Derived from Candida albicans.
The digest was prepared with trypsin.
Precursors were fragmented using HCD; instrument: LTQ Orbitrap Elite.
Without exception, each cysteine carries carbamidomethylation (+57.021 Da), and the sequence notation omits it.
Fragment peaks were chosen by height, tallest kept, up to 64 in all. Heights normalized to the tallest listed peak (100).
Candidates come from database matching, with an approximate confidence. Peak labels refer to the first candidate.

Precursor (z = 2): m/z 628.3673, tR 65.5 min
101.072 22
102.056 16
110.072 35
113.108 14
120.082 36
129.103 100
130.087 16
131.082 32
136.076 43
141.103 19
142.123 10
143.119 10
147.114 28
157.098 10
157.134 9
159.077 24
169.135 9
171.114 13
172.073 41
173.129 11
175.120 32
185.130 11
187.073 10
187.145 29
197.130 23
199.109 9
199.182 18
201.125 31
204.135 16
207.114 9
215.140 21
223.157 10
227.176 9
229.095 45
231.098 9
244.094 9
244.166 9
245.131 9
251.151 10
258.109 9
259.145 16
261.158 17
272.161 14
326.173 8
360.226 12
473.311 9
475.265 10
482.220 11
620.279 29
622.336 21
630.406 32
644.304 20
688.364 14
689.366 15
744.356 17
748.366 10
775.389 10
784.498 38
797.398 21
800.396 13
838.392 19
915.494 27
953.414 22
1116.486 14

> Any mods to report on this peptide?
Negative.

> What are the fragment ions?
y(1) at 147.114 | y(2) at 204.135 | y(3) at 261.158 | y(4) at 360.226 | y(5) at 473.311 | y(8) at 784.498 | b(2) at 215.140 | y(1)-H2O at 129.103 | y(1)-NH3 at 130.087 | b(2)-H2O at 197.130 | b(3)-H2O at 326.173 | a(2) at 187.145 | immonium Q at 101.072 | immonium E at 102.056

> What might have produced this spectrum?
ITEQPTILVGGK [very strong]

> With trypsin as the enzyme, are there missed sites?
No missed cleavages.

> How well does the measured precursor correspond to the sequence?
By calculation the m/z is 628.3665, which means an error of +1.3 ppm.